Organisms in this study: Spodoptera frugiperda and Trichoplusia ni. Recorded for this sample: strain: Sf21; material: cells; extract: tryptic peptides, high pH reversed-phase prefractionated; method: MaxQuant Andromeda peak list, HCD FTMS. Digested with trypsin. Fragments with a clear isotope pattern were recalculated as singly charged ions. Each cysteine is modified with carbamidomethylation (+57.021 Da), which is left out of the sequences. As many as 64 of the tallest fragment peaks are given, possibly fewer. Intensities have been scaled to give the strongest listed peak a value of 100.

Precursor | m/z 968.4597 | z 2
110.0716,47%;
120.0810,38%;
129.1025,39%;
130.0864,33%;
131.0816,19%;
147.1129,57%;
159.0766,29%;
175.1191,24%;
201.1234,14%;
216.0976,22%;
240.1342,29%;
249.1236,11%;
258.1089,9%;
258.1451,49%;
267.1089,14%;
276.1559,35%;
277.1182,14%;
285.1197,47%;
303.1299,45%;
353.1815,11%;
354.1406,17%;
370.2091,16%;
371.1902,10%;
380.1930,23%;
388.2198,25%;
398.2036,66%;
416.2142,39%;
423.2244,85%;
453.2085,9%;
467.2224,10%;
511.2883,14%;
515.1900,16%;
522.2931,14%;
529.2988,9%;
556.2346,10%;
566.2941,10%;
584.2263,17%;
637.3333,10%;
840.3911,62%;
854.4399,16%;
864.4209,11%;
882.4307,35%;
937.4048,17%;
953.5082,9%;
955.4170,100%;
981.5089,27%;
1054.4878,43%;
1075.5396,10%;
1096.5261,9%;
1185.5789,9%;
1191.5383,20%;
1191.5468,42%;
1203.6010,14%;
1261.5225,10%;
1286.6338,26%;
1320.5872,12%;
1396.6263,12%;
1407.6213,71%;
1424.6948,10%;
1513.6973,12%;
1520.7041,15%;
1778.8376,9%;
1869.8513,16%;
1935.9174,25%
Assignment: SAGSLISEHVN(deam)GCTVFEK, probability 99%
Elemental formula: C82H130N22O30S; Intensity explained: 81%; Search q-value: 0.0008; From protein: Inositol-1-monophosphatase (LOC118264037, A0A2H1WRD3); Species: Spodoptera frugiperda; Neutral mass: 1934.905 Da
Peak identities: 147.11 y1, 276.16 y2, 423.22 y3, 522.29 y4, 840.39 y7, 955.42 y8, 1054.49 y9, 1191.55 y10, 1320.59 y11, 1407.62 y12, 1520.70 y13, 159.08 b2, 216.10 b3, 303.13 b4, 416.21 b5, 529.30 b6, 882.43 b9, 981.51 b10, 1096.53 b11, 1513.70 b15, 129.10 y1-H2O, 130.09 y1-NH3, 258.15 y2-H2O, 937.40 y8-H2O, 285.12 b4-H2O, 398.20 b5-H2O, 511.29 b6-H2O, 864.42 b9-H2O, 1396.63 b14-H2O, 131.08 a2, 388.22 a5, 854.44 a9, 953.51 a10, 1935.92 p, 201.12 internal SL, 249.12 internal FE-CO, 267.11 internal EH, 277.12 internal FE, 354.14 internal SEH, 453.21 internal SEHV, 467.22 internal ISEH, 110.07 imm H, 120.08 imm F